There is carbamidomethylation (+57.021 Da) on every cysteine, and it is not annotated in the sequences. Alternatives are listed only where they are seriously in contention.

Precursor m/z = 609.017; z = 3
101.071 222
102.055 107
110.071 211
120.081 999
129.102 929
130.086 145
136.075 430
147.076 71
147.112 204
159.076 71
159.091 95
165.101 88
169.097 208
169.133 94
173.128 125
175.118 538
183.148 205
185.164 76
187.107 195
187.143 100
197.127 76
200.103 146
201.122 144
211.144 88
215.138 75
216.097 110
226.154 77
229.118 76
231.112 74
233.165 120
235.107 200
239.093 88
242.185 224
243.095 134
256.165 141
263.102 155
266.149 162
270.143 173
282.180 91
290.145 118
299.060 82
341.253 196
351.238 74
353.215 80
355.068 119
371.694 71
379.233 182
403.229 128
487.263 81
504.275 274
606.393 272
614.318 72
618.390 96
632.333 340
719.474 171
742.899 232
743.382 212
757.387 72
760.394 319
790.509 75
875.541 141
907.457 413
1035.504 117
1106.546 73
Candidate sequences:
#1 LKVPPAIAQFQQTLDR (confidence 0.99)
Mods: none; Molecular formula: C83H137N23O23; Calculated monoisotopic mass: 1824.0258 Da; Intensity explained: 56%; Observed mass: 1824.029 Da
Annotation:
120.081,imm. F
175.118,y1
907.457,y7
632.333,y5
760.394,y6
504.275,y4
606.393,b6
742.899,y13^2+
242.185,b2
101.071,imm. Q
169.097,internal-PA
341.253,b3
379.233,internal-PPAI
719.474,b7
266.149,internal-PPA
200.103,internal-AQ
201.122,internal-LD-28
256.165,internal-AIA
403.229,y3
290.145,y2
187.143,internal-TL-28
169.133,internal-VP-28
282.180,internal-PAI
211.144,b4-17^2+
353.215,internal-PAIA
197.127,internal-VP
229.118,internal-LD
215.138,internal-TL
790.509,b8
351.238,b7-18^2+
1106.546,y9
614.318,y5-18
371.694,y6-18^2+

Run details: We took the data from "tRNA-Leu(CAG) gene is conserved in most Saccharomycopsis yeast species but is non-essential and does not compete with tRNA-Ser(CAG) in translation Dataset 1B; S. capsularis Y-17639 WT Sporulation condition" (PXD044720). The sample comes from Saccharomycopsis capsularis. Cells from YM agar (25 °C, 24 days) lysed and digested with LysC/trypsin using Preomics iST kit, with or without iST fractionation; C18 nanoLC, 60 or 180 min gradient, Q Exactive DDA top-12 HCD. Recorded for this sample: strain: Y-17639; genotype: wild type; material: cells; medium: YM agar; time: 24 days; condition: sporulation. The proteins underwent trypsin digestion. Spectra were acquired on Q Exactive. Processing: isotope clusters collapsed and converted to charge 1; other peaks left as measured.